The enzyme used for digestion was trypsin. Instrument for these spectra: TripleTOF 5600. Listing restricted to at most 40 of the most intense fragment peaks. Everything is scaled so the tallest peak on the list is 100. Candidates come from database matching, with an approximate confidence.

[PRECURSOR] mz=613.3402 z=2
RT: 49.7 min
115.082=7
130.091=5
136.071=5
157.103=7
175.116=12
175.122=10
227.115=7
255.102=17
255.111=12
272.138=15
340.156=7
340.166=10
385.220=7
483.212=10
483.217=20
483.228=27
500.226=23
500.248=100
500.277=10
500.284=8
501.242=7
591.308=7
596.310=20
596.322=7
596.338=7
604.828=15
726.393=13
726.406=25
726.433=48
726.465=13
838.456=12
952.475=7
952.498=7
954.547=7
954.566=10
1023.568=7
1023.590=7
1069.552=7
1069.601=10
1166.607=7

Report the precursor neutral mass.
That works out to 1224.666 Da: (m/z − 1.00728) × 2.

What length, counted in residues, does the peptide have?
It contains 10 residues.

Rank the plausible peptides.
{"RDLDLPQNVR": "99%"}

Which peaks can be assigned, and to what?
175.116 -> y1; 255.111 -> b2-NH3; 272.138 -> b2; 385.220 -> b3; 483.217 -> b4-NH3; 500.248 -> b4; 596.310 -> b5-NH3; 604.828 -> parent-NH3²⁺; 726.433 -> y6; 838.456 -> b7; 952.475 -> b8; 954.547 -> y8; 1069.552 -> y9

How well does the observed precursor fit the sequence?
Error in ppm: +6.8 (calculated m/z 613.3360).

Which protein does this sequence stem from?
Oxygen-evolving enhancer protein 3, chloroplastic (PSBQ, P12852), residues 75 to 84.

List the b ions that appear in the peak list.
b2, b3, b4, b7 and b8.

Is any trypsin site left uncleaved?
The sequence shows 1: after R1.